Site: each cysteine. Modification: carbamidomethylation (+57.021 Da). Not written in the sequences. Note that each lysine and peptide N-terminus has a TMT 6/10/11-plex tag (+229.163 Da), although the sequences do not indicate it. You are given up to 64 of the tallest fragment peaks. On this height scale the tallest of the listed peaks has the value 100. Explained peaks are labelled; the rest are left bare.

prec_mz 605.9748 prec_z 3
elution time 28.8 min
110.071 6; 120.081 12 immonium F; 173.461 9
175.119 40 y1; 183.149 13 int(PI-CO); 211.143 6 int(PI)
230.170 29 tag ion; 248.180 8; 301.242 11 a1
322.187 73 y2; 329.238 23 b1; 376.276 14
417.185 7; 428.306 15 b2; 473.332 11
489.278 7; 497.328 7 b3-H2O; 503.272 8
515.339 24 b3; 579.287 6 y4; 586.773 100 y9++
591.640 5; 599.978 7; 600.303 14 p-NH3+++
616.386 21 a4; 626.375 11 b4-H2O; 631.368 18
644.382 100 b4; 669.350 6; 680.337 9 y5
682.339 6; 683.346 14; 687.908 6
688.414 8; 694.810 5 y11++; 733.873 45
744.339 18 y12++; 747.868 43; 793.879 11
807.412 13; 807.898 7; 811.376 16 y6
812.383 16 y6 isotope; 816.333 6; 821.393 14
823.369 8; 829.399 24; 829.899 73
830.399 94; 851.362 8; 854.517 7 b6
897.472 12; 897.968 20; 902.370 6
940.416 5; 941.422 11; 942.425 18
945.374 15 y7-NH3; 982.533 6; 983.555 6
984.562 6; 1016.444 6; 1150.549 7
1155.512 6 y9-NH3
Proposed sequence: VVSEPIEMTQEFR with a sodium ion in place of a proton (+21.982 Da) (unlocalised)
Confidence in the match: strong, 90%
Observed mass: 1814.903 Da

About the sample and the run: The analysed material came from Arabidopsis thaliana. Recorded for this sample: material: seedling. The peptides result from digestion with trypsin. Tandem mass spectra were obtained on Q Exactive by means of HCD fragmentation.